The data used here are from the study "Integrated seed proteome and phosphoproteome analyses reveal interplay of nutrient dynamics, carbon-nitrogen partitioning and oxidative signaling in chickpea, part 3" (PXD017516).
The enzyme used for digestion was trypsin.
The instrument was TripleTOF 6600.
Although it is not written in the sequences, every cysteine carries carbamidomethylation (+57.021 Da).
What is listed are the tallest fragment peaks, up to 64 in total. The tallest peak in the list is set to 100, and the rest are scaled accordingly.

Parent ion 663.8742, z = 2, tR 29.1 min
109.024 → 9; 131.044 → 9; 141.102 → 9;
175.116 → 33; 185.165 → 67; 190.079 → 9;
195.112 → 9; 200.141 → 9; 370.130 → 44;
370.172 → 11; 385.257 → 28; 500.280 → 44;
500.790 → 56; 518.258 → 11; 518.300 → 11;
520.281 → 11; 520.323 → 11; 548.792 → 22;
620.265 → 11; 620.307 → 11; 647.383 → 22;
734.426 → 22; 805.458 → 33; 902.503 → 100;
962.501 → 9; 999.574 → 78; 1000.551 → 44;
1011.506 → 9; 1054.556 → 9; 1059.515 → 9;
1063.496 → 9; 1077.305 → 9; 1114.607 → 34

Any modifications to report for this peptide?
Negative.

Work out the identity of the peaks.
175.116 (y1 +R); 385.257 (y3 +PI); 647.383 (y5 +YV); 734.426 (y6 +S); 805.458 (y7 +A); 902.503 (y8 +P); 999.574 (y9 +P); 500.280 (y9++); 1114.607 (y10 +D); 548.792 (y10-H2O++); 185.165 (a2); 195.112 (int(PP)); 518.258 (int(PASYV))

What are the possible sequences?
#1 VLDPPASYVPIR (confidence 99%)